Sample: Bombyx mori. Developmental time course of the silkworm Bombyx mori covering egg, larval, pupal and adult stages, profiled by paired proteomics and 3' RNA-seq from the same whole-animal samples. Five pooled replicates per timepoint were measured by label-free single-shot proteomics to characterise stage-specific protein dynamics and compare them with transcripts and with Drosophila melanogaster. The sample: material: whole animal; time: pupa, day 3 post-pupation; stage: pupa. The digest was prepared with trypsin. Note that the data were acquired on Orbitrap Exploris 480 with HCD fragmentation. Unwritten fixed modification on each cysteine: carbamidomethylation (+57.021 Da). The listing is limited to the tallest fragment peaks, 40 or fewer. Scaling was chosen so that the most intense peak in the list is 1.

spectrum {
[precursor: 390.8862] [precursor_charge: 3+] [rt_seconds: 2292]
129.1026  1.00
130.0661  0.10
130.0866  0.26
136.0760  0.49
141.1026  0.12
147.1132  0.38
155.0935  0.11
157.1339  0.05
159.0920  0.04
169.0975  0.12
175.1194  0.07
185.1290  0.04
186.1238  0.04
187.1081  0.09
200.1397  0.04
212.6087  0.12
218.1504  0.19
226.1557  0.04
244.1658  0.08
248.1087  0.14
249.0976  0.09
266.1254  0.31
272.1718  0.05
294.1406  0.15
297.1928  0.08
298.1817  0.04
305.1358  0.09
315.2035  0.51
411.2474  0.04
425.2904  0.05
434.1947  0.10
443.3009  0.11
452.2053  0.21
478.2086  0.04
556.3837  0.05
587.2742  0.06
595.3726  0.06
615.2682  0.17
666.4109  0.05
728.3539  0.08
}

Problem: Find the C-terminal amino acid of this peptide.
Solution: Lysine, written K.

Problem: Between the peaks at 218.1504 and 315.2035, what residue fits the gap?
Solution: The gap is 97.0531, which matches proline (P), residue mass 97.0528.

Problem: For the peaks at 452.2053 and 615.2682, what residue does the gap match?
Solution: The gap equals 163.0629 and corresponds to tyrosine (Y), which has a residue mass of 163.0633.

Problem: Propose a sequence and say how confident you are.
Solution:
  HQWYLKPAK | 0.99

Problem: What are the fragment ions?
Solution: 129.1026 y1-18 | 130.0866 y1-17 | 136.0760 Imm-Y | 141.1026 int(PA-28) | 147.1132 y1 | 159.0920 Imm-W | 169.0975 int(PA) | 200.1397 y2-18 | 218.1504 y2 | 226.1557 int(KP) | 249.0976 b2-17 | 266.1254 b2 | 297.1928 y3-18 | 315.2035 y3 | 425.2904 y4-18 | 434.1947 b3-18 | 443.3009 y4 | 452.2053 b3 | 478.2086 int(QWY) | 556.3837 y5 | 587.2742 a4 | 615.2682 b4 | 728.3539 b5

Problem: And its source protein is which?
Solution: 30K protein 8 (100146102, H9J4M4), residues 200 to 208; number of other genes with the same peptide: 1.

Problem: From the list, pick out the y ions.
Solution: y1, y2, y3, y4 and y5.

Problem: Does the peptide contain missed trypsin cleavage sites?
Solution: No site was missed.

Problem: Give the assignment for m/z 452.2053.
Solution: At m/z 452.2053: b3, corresponding to the first 3 residues (HQW), charge 1+.